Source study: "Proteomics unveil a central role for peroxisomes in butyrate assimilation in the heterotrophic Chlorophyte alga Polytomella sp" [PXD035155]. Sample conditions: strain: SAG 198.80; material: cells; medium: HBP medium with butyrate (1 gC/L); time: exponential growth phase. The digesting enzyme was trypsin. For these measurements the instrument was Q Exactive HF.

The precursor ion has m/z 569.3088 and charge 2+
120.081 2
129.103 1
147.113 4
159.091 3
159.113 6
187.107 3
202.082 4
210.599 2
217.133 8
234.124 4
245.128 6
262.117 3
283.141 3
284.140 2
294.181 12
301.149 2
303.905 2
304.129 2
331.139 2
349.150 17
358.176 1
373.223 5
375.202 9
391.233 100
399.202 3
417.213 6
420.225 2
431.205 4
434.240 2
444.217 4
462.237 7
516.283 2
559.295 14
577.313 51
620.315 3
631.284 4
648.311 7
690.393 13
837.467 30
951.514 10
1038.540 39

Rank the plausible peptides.
VSNFLWPFK
Confidence: 0.99

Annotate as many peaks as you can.
147.113 [y1+] | 294.181 [y2+] | 391.233 [y3+] | 577.313 [y4+] | 690.393 [y5+] | 837.467 [y6+] | 951.514 [y7+] | 1038.540 [y8+] | 187.107 [b2+] | 301.149 [b3+] | 129.103 [y1-H2O+] | 373.223 [y3-H2O+] | 283.141 [b3-H2O+] | 159.113 [a2+] | 202.082 [int SN] | 217.133 [int PF-CO] | 234.124 [int NF-CO] | 245.128 [int PF] | 262.117 [int NF] | 284.140 [int WP] | 331.139 [int SNF-H2O] | 349.150 [int SNF] | 375.202 [int NFL] | 431.205 [int WPF] | 462.237 [int SNFL] | 120.081 [Imm-F] | 159.091 [Imm-W]

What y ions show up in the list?
y1, y2, y3, y4, y5, y6, y7 and y8.

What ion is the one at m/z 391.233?
That peak, m/z 391.233, is y3+: the last 3 residues (PFK), charge 1+.

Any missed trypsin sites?
None present.

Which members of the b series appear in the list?
b2 and b3.